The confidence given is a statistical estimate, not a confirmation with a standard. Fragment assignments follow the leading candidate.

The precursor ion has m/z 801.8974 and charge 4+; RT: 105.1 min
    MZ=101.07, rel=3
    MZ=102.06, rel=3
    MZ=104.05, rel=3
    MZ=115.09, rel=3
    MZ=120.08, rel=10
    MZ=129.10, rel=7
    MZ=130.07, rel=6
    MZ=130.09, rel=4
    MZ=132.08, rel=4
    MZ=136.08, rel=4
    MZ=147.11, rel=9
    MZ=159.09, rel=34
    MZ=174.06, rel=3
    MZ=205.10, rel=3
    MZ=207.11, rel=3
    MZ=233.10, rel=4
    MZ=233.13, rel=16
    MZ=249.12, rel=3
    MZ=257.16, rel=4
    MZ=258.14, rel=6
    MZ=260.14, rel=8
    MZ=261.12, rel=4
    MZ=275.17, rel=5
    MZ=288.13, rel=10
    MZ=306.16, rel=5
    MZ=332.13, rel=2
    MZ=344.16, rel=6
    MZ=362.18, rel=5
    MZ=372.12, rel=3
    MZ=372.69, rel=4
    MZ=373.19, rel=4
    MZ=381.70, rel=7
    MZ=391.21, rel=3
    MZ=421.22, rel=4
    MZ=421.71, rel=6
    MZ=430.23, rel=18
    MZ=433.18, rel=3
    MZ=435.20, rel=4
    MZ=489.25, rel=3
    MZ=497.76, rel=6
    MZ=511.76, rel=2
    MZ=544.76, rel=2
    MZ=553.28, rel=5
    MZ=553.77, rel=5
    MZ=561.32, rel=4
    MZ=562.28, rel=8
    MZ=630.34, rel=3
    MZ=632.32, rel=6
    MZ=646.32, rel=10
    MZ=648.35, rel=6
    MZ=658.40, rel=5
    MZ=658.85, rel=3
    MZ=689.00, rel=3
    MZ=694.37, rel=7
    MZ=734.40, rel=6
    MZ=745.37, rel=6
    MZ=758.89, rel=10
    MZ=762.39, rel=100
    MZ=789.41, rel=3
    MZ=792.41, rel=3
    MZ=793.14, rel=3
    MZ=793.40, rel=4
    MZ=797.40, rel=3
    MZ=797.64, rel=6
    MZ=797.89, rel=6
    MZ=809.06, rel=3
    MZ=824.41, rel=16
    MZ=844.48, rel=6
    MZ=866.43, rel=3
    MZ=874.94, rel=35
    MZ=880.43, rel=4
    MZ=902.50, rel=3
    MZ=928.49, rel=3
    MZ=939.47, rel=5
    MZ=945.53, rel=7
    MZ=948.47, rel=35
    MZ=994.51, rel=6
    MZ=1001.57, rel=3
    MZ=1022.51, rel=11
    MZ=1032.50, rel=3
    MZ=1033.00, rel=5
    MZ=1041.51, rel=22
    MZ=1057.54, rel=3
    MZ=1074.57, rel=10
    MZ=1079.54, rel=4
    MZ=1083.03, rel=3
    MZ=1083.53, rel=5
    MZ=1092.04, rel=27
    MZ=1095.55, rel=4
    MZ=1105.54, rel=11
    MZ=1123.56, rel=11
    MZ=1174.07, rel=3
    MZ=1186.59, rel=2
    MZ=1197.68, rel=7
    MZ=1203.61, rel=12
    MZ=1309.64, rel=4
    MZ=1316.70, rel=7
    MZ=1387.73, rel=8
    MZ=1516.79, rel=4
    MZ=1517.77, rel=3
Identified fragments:
immonium Q 101.07
immonium E 102.06
immonium M 104.05
immonium F 120.08
y1-H2O 129.10
y1-NH3 130.09
immonium Y 136.08
y1 147.11
immonium W 159.09
int(TM-CO) 205.10
a2 207.11
int(TM) 233.10
int(PY-CO) 233.13
int(FT) 249.12
y2-H2O 257.16
y2-NH3 258.14
int(TW-CO) 260.14
int(PY) 261.12
y2 275.17
int(TW) 288.13
int(MEA) 332.13
b7-H2O²⁺ 372.69
b7-NH3²⁺ 373.19
b7²⁺ 381.70
b3 391.21
b8-H2O²⁺ 421.22
b8-NH3²⁺ 421.71
b8²⁺ 430.23
int(TMEA) 433.18
int(TWF) 435.20
b9²⁺ 511.76
b10-H2O²⁺ 553.28
b10-NH3²⁺ 553.77
b5 561.32
b10²⁺ 562.28
b6-H2O 630.34
b11-H2O²⁺ 646.32
b6 648.35
y5 658.40
y10²⁺ 658.85
y11²⁺ 694.37
a7 734.40
b7-NH3 745.37
y12²⁺ 758.89
b7 762.39
parent-H2O⁴⁺ 797.40
parent-NH3⁴⁺ 797.64
parent-NH3⁴⁺ isotope 797.89
y13²⁺ 824.41
y6 844.48
y14-NH3²⁺ 866.43
y14²⁺ 874.94
y15-H2O²⁺ 939.47
y7 945.53
y15²⁺ 948.47
a9 994.51
b9 1022.51
y16-H2O²⁺ 1032.50
y16-NH3²⁺ 1033.00
y16²⁺ 1041.51
y8-NH3 1057.54
y8 1074.57
y17-H2O²⁺ 1083.03
y17-NH3²⁺ 1083.53
y17²⁺ 1092.04
a10 1095.55
b10-H2O 1105.54
b10 1123.56
y9-NH3 1186.59
y9 1203.61
b11 1309.64
y10 1316.70
y11 1387.73
y12 1516.79
Possible identities: {"SFRVASNPYTWFTMEALEETWRNLQK": 0.99}
PTMs: none | Calculated mass: 3203.5499 Da | Share of listed intensity explained: 87% | Bond coverage: 20 of 25 | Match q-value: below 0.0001 | Species: Mus musculus | Observed mass: 3203.560 Da | Order not shown by the fragments: S1-R3, V4-A5, R22-L24

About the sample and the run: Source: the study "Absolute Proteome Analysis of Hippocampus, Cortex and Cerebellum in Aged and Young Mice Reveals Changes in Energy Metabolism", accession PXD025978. Origin (species): Mus musculus. The sample: strain: C57BL/10J; extract: SDS lysate, MED FASP LysC and trypsin digest. Protease for the digest: trypsin. How were the spectra acquired? On Q Exactive HF, using HCD.